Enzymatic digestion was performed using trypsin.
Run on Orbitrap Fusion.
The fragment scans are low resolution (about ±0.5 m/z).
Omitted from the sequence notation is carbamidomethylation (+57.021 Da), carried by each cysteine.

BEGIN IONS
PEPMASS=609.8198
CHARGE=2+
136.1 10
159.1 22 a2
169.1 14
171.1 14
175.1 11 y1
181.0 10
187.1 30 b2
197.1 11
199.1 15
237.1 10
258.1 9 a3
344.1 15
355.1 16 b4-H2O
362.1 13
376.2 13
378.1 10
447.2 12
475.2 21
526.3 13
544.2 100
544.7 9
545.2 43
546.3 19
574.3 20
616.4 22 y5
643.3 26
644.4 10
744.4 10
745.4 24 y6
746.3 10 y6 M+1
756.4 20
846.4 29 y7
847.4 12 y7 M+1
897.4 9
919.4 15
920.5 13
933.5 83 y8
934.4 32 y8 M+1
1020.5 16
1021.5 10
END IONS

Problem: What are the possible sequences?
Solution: DAVSTETNILR
Est. probability: 0.99

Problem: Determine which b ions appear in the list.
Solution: b2.

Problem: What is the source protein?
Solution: Transglutaminase-like (Tery_1534, Q115K9), residues 390 to 400.

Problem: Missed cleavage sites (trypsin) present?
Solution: Zero.

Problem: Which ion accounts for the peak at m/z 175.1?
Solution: The m/z 175.1 peak is y1, meaning the last residue (R), charge 1+.